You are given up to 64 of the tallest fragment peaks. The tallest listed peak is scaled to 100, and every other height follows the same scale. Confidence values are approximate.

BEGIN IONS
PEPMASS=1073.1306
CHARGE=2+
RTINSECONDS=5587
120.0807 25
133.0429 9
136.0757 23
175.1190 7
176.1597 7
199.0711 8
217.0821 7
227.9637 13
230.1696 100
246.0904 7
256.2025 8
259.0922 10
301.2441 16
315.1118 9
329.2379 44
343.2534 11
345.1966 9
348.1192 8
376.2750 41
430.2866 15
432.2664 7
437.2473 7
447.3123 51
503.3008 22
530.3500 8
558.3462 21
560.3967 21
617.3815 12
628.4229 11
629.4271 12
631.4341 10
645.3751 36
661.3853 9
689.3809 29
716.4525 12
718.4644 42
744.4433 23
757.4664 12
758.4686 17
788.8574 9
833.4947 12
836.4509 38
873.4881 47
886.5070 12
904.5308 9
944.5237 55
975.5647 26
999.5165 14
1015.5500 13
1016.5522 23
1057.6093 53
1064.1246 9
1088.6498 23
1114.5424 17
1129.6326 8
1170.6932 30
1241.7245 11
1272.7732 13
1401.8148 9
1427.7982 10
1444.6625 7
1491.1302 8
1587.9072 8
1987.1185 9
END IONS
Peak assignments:
cleaved tag: 230.17
a1: 301.24
b1: 329.24
y1: 376.28
b2: 430.29
y2: 447.31
a3: 530.35
b3: 558.35
y3: 560.40
a4: 617.38
y4: 631.43
b4: 645.38
a5: 716.45
y5: 718.46
b5: 744.44
y6: 833.49
b6: 873.49
y7: 904.53
b7: 944.52
y8: 975.56
b8: 1057.61
precursor-H2O(2+): 1064.12
y9: 1088.65
b9: 1170.69
b10: 1241.72
y11: 1272.77
y12: 1401.81
b12: 1427.80
y14: 1587.91
Match: (+229.16)-VTQSVEAILAADSAIAK(+229.16) 99%
Mods: a TMT 6/10/11-plex tag on the N-terminus and a TMT 6/10/11-plex tag on K17
Formula: C89[13C]8H167N21[15N]2O30
Protein's organism: Drosophila melanogaster
Precursor neutral mass: 2144.247 Da
Order not fixed by the main ion series: none

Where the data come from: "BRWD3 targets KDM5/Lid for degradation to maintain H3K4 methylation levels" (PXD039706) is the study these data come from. The sample under study is from Drosophila melanogaster. Recorded for this sample: material: embryos; time: 18-24 h after egg laying; extract: anti-HA immunoprecipitation; mixed conditions: BRWD3-HA IP and Oregon-R control IP, 3 replicates each. Digestion was done with trypsin. Which instrument and fragmentation? Orbitrap Fusion and HCD.